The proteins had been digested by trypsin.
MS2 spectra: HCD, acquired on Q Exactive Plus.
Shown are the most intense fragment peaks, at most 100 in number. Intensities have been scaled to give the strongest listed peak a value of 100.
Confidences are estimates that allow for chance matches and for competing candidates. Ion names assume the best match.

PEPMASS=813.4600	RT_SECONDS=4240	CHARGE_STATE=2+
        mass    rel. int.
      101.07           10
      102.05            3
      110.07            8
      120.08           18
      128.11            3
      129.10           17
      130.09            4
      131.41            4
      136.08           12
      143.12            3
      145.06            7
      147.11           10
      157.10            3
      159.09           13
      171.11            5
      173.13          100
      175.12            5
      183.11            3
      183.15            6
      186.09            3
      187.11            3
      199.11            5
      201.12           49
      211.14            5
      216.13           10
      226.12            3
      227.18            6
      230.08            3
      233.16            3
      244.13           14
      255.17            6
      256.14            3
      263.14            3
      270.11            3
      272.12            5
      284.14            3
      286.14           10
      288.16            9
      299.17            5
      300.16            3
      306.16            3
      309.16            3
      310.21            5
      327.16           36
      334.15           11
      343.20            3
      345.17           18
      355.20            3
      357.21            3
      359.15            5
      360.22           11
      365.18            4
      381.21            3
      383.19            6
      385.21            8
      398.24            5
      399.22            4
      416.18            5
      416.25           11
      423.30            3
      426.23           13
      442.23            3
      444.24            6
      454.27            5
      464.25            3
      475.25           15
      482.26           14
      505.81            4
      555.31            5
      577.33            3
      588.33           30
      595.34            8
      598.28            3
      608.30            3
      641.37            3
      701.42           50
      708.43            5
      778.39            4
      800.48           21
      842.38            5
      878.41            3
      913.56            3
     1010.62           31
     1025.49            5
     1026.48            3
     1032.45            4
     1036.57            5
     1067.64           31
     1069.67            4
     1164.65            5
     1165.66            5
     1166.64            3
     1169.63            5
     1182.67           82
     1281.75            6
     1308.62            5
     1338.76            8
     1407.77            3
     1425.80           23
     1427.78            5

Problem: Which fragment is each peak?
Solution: y1-H2O 129.10; y1-NH3 130.09; int(SG) 145.06; y1 147.11; int(GV) 157.10; a2 173.13; b2-H2O 183.11; int(PL-CO) 183.15; int(VS) 187.11; b2 201.12; int(PL) 211.14; int(VSG-H2O) 226.12; int(IL) 227.18; int(DN) 230.08; int(VSG) 244.13; int(N[Deamidated]GP) 270.11; int(GVN[Deamidated]) 272.12; b3 288.16; int(PLV) 310.21; b4-H2O 327.16; y3-NH3 343.20; b4 345.17; int(SGVN[Deamidated]) 359.15; y3 360.22; int(N[Deamidated]GPL) 383.19; a5 416.25; int(PLVI) 423.30; b5-H2O 426.23; int(LDNV) 442.23; b5 444.24; y4 475.25; y9++ 505.81; y5 588.33; b7-H2O 598.28; y12++ 641.37; y6 701.42; y7 800.48; y8 913.56; y9 1010.62; y10 1067.64; y11-H2O 1164.65; y11-H2O isotope 1165.66; y11 1182.67; y12 1281.75; y13 1338.76; y14 1425.80

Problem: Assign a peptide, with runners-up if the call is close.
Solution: {"TVSGVN[Deamidated]GPLVILDNVK": "99%"}

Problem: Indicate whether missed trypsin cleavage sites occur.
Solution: None.

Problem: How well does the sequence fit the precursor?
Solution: The calculated m/z is 813.4591, so the error is +1.1 ppm.